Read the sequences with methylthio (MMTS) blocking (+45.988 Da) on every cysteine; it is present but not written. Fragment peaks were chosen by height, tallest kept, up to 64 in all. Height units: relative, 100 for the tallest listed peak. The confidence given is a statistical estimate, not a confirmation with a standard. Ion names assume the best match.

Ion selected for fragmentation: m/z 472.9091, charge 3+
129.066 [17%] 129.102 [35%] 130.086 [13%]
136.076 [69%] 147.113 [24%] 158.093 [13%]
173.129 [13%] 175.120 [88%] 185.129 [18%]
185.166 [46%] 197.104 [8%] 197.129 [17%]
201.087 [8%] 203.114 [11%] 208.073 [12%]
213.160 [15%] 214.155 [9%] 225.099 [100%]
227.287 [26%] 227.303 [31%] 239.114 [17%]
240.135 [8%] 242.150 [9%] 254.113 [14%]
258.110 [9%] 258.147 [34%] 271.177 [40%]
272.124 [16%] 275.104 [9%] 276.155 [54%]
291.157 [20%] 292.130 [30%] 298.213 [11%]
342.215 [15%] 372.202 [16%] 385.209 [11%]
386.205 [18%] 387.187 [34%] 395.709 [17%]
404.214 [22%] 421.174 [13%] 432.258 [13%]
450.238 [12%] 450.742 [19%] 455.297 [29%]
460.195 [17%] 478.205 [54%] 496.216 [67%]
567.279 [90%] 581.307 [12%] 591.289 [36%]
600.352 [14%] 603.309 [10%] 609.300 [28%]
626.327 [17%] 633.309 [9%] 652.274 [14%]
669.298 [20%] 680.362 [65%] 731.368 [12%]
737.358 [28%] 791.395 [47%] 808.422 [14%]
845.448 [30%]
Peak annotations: 147.113 (y1), 276.155 (y2), 404.214 (y3), 567.279 (y4), 680.362 (y5), 808.422 (y6), 225.099 (b2), 496.216 (b5), 609.300 (b6), 737.358 (b7), 129.102 (y1-H2O), 130.086 (y1-NH3), 258.147 (y2-H2O), 386.205 (y3-H2O), 387.187 (y3-NH3), 791.395 (y6-NH3), 395.709 (y6-H2O 2+), 478.205 (b5-H2O), 591.289 (b6-H2O), 197.104 (a2), 581.307 (a6), 214.155 (int LQ-CO), 242.150 (int LQ), 254.113 (int PSS-H2O), 258.110 (int QE), 272.124 (int PSS), 292.130 (int YQ), 385.209 (int PSSL), 421.174 (int YQE), 136.076 (Y immonium)
Suggested sequence: SHPSSLQIYQEK, probability 99%
Modified residues: none; Monoisotopic mass: 1415.7045 Da; Precursor error: +0.7 ppm; Backbone bonds with an ion: 8 of 11; Measured neutral mass: 1415.705 Da

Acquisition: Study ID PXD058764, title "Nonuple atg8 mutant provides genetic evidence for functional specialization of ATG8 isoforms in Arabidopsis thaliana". Organism(s): Arabidopsis thaliana. Sample conditions: strain: Col-0; material: seedlings, 7-day-old; extract: streptavidin pull-down of biotinylated proteins, on-bead trypsin digest. The sample was digested using trypsin. Instrument = Orbitrap Exploris 480; fragmentation = HCD.